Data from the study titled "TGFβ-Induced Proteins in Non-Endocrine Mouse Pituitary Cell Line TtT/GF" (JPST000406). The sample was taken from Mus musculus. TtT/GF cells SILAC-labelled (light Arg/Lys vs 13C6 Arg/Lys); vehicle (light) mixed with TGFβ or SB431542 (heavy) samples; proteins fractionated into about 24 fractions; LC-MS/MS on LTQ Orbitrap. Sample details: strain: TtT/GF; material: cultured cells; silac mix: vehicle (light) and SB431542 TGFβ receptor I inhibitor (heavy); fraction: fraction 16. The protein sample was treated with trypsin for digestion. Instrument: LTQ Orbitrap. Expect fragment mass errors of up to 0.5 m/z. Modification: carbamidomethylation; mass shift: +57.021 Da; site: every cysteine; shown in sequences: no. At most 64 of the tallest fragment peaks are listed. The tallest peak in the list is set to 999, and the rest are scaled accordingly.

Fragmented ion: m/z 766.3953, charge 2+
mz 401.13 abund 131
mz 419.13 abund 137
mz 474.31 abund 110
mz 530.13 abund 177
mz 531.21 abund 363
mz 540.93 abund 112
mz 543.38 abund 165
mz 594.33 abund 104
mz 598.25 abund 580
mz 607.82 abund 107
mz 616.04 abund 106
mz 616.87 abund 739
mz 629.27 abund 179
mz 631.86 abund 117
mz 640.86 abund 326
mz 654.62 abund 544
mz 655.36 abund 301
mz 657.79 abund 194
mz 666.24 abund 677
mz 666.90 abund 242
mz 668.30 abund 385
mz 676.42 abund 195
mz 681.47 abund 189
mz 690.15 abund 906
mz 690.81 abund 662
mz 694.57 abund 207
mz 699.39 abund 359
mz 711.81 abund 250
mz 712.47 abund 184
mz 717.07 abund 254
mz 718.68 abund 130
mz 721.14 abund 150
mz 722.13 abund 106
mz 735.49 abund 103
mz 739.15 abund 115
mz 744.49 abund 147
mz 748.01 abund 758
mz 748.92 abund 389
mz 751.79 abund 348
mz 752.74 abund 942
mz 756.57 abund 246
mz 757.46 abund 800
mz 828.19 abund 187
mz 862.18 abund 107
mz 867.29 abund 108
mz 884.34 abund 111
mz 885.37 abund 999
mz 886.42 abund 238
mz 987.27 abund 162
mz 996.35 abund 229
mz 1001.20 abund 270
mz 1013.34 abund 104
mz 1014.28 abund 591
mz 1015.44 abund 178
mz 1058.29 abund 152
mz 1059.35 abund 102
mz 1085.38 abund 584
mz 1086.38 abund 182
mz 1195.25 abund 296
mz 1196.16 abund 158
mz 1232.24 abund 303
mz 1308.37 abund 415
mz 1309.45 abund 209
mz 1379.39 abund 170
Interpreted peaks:
474.31: y4
531.21: y5 +G
668.30: y6 +H
828.19: y7 +C
885.37: y8 +G
1014.28: y9 +E
1085.38: y10 +A
543.38: y10²⁺
1232.24: y11 +F
616.87: y11²⁺
666.24: y12²⁺ +V
1001.20: b9
1058.29: b10 +G
1195.25: b11 +H
598.25: b11²⁺
1308.37: b12 +L
654.62: b12²⁺
1379.39: b13 +A
690.15: b13²⁺
996.35: y9-H2O
629.27: b6-H2O
419.13: a4
757.46: prec-H2O²⁺
886.42: y8 M+1
1015.44: y9 M+1
1059.35: b10 M+1
1086.38: y10 M+1
1196.16: b11 M+1
1309.45: b12 M+1
Proposed peptide: VTVFAEGCHGHLAK(+6) [almost certain]
PTMs: a heavy SILAC label on K14
Calculated monoisotopic mass: 1530.7709 Da
Backbone bonds with an ion: 12 of 13
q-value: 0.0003
Protein: Electron transfer flavoprotein-ubiquinone oxidoreductase, mitochondrial (Etfdh, Q921G7)
Position in protein: 240-253
Observed mass: 1530.776 Da
Residues whose order the peaks leave open: V1-T2